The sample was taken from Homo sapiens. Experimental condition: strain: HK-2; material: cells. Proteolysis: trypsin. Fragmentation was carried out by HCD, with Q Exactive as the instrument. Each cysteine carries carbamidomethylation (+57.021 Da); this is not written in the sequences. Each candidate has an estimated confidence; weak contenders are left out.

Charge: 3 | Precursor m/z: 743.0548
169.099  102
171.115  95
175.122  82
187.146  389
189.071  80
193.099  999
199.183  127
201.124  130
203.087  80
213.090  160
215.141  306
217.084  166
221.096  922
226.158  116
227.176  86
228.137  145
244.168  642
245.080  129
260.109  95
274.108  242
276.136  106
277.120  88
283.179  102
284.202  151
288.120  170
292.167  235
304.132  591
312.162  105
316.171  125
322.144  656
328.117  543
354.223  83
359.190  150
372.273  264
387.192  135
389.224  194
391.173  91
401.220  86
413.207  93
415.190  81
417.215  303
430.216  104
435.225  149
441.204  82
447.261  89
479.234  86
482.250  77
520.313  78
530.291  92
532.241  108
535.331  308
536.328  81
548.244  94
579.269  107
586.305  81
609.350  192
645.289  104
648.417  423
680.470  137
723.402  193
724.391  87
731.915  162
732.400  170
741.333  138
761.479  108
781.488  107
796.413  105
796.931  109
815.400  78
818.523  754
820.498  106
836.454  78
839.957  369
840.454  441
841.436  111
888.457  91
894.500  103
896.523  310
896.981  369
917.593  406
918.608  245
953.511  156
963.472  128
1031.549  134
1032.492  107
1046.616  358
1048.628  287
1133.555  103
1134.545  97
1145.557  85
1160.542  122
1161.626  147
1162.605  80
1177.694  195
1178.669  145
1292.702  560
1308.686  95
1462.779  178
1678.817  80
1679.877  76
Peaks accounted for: y1 = 175.122, y5 = 609.350, y6 = 723.402, y9 = 1046.616, y10 = 1161.626, y11 = 1308.686, b2 = 213.090, b3 = 328.117, b4 = 441.204, y14-H2O 2+ = 836.454, a4 = 413.207
Call: DPDLPAFYFDPLINPISHR, probability 0.85; else something unlisted, probability 0.15
Mods: none; Calculated monoisotopic mass: 2226.1110 Da; Intensity explained: 10%; Source protein: Pre-mRNA-processing-splicing factor 8 (PRPF8, Q6P2Q9); Protein positions: 344-362; Observed mass: 2226.143 Da; Peptide ends: one end was not made by the enzyme